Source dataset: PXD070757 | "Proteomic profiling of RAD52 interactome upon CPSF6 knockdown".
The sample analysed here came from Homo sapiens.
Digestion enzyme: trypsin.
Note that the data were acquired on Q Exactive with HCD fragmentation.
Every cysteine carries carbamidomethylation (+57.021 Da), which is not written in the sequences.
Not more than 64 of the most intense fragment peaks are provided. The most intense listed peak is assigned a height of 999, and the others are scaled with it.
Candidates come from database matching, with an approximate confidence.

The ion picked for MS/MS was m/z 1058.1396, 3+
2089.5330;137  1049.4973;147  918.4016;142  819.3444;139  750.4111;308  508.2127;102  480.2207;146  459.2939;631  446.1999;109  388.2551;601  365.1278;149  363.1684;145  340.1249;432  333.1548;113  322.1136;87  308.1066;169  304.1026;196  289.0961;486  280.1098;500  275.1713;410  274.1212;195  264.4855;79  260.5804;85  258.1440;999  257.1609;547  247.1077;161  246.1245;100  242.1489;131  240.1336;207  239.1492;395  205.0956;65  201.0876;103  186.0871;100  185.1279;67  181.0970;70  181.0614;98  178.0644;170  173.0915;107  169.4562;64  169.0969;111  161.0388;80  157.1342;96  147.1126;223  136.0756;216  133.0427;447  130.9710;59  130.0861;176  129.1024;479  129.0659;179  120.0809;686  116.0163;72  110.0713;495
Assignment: DSHPAAGGGSVLCFGQCQYTAEEYQAIQK (confidence 0.90)
Modifications: only the fixed ones
Chemical formula: C135H202N38O47S2
Calculated mass: 3171.4026 Da
Precursor error: -1.8 ppm
Matched intensity: 85%
Bonds covered: 8 of 28
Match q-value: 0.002
Source protein: DNA repair protein RAD52 homolog (RAD52, P43351)
Organism: Homo sapiens
Observed mass: 3171.397 Da
Peak assignments: {"imm. H": 110.0713, "imm. F": 120.0809, "internal AG": 129.0659, "y1-H2O": 129.1024, "y1-NH3": 130.0861, "imm. C(cam)": 133.0427, "imm. Y": 136.0756, "y1": 147.1126, "internal AI-CO": 157.1342, "internal PA": 169.0969, "internal TA": 173.0915, "internal AI": 185.1279, "internal GQ": 186.0871, "internal AE": 201.0876, "internal FG": 205.0956, "internal PAA": 240.1336, "internal IQ": 242.1489, "internal LC-CO": 246.1245, "y2-H2O": 257.1609, "y2-NH3": 258.1440, "internal LC": 274.1212, "y2": 275.1713, "internal CF-CO": 280.1098, "internal QC": 289.0961, "internal CF": 308.1066, "b3-H2O": 322.1136, "internal FGQ": 333.1548, "b3": 340.1249, "internal YQA": 363.1684, "internal CFG": 365.1278, "y3": 388.2551, "y4": 459.2939, "a5": 480.2207, "b5": 508.2127, "y6": 750.4111, "b10-H2O": 819.3444, "b11-H2O": 918.4016, "b12": 1049.4973}